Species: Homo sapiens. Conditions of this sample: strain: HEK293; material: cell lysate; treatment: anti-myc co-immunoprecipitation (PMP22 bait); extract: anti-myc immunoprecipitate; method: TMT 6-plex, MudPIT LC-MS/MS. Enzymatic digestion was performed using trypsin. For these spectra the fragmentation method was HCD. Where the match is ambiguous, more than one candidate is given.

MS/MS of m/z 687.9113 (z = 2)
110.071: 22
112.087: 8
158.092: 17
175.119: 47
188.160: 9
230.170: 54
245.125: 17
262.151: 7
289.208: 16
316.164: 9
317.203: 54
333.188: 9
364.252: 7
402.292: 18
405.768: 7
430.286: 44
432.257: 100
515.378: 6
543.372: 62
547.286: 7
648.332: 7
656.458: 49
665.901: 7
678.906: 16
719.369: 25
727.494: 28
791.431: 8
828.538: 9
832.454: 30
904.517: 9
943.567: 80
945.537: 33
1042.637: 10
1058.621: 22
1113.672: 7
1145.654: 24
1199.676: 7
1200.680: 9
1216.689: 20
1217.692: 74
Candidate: [TMT6plex]-SILLATDVASR (confidence 99%)
Formula: C57[13C]4H108N15[15N]O19
Matched intensity: 80%
Cleavages seen: 10 of 10
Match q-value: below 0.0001
Source protein: Probable ATP-dependent RNA helicase DDX47 (DDX47, Q9H0S4)
Peak identities: immonium R-17 (112.087) | y(1)-17 (158.092) | y(1) (175.119) | whole tag (230.170) | y(2)-17 (245.125) | y(2) (262.151) | a(1) (289.208) | y(3)-17 (316.164) | b(1) (317.203) | y(3) (333.188) | a(2) (402.292) | b(2) (430.286) | y(4) (432.257) | a(3) (515.378) | b(3) (543.372) | y(5) (547.286) | y(6) (648.332) | b(4) (656.458) | prec-18^2 (678.906) | y(7) (719.369) | b(5) (727.494) | b(6) (828.538) | y(8) (832.454) | b(7) (943.567) | y(9) (945.537) | b(8) (1042.637) | y(10) (1058.621) | b(9) (1113.672)